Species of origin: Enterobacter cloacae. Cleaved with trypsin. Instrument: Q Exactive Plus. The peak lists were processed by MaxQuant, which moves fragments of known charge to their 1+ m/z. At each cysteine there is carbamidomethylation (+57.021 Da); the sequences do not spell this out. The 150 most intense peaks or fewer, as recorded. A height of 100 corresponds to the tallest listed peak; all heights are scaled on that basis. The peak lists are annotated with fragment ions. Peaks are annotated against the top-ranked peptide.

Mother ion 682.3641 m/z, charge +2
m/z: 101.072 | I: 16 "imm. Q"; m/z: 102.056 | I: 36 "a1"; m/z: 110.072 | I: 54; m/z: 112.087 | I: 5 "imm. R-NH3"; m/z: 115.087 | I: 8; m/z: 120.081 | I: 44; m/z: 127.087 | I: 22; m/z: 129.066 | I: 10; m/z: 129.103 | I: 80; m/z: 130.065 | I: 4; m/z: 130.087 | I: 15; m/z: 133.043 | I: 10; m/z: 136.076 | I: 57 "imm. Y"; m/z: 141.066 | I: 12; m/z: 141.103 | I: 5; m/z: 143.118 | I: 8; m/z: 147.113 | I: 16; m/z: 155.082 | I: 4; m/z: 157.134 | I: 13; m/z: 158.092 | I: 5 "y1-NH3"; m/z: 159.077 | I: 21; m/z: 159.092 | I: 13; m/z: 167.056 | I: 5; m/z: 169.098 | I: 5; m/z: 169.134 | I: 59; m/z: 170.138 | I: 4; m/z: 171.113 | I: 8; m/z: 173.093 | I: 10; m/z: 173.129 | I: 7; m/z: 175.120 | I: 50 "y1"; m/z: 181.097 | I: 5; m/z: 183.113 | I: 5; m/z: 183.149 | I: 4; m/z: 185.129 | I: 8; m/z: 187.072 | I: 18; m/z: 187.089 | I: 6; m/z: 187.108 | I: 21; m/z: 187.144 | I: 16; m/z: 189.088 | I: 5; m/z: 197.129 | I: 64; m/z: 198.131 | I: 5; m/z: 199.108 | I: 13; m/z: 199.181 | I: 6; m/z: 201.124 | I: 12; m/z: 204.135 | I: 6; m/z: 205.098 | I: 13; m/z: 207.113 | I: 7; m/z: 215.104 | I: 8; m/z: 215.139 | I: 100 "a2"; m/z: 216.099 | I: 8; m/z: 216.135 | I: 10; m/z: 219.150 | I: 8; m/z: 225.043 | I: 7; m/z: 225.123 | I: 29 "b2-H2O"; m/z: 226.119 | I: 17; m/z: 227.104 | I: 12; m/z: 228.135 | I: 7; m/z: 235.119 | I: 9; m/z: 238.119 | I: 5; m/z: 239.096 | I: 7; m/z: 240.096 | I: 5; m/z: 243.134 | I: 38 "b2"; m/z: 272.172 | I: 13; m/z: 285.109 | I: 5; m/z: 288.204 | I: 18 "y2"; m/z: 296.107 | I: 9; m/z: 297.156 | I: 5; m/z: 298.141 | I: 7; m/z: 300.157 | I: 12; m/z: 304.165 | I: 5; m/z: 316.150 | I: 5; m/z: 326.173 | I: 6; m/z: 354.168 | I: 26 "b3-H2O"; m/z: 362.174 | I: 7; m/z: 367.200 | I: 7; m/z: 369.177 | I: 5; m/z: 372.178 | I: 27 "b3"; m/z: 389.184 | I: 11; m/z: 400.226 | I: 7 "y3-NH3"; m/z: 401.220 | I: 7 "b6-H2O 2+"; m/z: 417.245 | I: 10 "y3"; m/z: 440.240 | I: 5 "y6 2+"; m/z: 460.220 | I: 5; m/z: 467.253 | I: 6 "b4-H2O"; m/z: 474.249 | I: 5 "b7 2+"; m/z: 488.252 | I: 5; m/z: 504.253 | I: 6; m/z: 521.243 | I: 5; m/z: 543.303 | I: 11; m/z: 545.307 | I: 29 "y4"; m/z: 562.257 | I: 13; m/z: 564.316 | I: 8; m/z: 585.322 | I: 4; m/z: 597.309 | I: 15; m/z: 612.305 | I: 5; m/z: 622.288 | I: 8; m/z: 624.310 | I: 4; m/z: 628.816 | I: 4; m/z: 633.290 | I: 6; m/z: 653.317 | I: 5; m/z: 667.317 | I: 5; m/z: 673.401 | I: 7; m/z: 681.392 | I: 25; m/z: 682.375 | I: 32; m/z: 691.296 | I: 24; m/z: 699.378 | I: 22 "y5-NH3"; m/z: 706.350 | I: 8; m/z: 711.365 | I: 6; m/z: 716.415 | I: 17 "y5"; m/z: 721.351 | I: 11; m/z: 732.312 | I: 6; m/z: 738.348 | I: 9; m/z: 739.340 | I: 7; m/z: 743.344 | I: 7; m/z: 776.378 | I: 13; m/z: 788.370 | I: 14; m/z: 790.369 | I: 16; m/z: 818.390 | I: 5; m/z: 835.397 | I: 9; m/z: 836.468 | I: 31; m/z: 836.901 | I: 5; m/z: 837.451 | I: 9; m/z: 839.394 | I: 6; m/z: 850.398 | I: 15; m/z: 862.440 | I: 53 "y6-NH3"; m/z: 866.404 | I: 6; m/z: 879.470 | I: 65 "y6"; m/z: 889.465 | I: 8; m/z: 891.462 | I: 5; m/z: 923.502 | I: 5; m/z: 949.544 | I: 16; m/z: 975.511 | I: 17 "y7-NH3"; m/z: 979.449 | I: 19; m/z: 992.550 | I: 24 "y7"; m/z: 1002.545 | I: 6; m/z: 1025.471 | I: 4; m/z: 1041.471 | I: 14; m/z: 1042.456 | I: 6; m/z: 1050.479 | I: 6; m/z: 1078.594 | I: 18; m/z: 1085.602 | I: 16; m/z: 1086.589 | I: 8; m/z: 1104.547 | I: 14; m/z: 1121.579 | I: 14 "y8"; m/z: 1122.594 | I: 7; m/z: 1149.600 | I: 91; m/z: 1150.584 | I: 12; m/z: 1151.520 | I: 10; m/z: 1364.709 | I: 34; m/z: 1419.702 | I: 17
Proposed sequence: EIEIYK(+43.01)QELR, very likely
Mods: carbamylation on K6; Neutral mass: 1362.714 Da